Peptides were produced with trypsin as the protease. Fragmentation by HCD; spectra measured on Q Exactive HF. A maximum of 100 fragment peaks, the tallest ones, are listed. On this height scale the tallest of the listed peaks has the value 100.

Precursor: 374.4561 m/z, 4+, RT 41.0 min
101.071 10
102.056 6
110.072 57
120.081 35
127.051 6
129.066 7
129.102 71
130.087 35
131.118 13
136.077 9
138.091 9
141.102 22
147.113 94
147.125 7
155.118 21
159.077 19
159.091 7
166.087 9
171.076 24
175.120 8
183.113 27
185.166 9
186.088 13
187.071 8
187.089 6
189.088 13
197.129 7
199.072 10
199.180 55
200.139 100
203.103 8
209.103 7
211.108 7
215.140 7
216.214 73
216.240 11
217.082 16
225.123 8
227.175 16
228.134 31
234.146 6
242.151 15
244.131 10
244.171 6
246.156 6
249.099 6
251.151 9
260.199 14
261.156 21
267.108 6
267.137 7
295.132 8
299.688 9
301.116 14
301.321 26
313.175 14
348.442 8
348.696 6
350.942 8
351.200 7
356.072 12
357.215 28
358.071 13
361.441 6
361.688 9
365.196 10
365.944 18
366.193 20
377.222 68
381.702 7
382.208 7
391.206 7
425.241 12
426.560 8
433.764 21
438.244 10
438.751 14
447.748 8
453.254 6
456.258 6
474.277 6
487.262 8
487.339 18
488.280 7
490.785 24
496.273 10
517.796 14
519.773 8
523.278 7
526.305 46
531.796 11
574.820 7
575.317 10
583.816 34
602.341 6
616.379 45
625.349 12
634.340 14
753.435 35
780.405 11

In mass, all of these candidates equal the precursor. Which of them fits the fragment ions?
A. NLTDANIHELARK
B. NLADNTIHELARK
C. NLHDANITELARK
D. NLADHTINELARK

Best fit: A
How many b and y ions match? 13 for A, 9 for B, 7 for C and 6 for D.

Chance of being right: 0.99
Identified fragments: 102.056: immonium E, 110.072: immonium H, 129.102: y1-H2O, 130.087: y1-NH3, 147.113: y1, 200.139: a2, 211.108: b2-NH3, 228.134: b2, 244.171: y4++, 299.688: y5-H2O++, 301.116: internal DAN, 351.200: y9+++, 377.222: y6++, 433.764: y7++, 487.339: y4, 490.785: y8++, 517.796: y9-NH3++, 526.305: y9++, 583.816: y10++, 616.379: y5, 634.340: y11++, 753.435: y6